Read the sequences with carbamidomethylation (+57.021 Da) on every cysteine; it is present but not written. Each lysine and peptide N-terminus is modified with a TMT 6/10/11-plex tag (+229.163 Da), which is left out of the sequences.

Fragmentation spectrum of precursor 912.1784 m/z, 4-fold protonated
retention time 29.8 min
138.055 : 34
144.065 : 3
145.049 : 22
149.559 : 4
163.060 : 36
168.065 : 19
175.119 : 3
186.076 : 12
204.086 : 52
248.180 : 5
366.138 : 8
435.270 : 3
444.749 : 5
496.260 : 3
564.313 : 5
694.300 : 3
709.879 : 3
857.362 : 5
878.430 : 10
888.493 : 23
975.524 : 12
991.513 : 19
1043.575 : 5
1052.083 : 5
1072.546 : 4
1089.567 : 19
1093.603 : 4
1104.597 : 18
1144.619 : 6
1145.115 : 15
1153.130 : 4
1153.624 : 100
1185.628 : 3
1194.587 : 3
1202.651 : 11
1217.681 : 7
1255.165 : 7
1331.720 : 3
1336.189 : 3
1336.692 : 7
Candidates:
#1 N(+1540.53)TTELILNSPNIEIFR via the M+2 peak - high
Modified residues: an N-glycan of composition HexNAc2Hex7 on N1; Calculated monoisotopic mass: 3642.6860 Da; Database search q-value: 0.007; Protein's organism: Chaetomium thermophilum; Neutral mass: 3644.684 Da (M+2 peak); Residues whose order the peaks leave open: N1-I6, P10-I12, I14-F15
Ion assignments: 138.055 (ox HexNAc fragment) | 144.065 (ox HexNAc fragment) | 168.065 (ox HexNAc-2H2O) | 175.119 (y_1) | 186.076 (ox HexNAc-H2O) | 204.086 (ox HexNAc) | 366.138 (ox HexHexNAc) | 435.270 (y_3) | 444.749 (y_7^2) | 564.313 (y_4) | 888.493 (y_7) | 975.524 (y_8) | 1052.083 (Y0^2) | 1072.546 (y_9-NH3) | 1089.567 (y_9) | 1153.624 (Y1^2) | 1185.628 (y_10-NH3) | 1202.651 (y_10) | 1255.165 (Y2^2) | 1336.189 (Y3^2) | 1336.692 (Y3^2 iso1)

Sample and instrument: Taxon: Thermochaetoides thermophila. The sample: strain: CGMCC 3.17990; material: mycelium; medium: CCM medium; time: 3 days growth; temperature: 30, 50 and 55 °C mixed in one TMT set; fraction: 9. The protein sample was treated with trypsin for digestion. Instrument = Q Exactive Plus; fragmentation = HCD.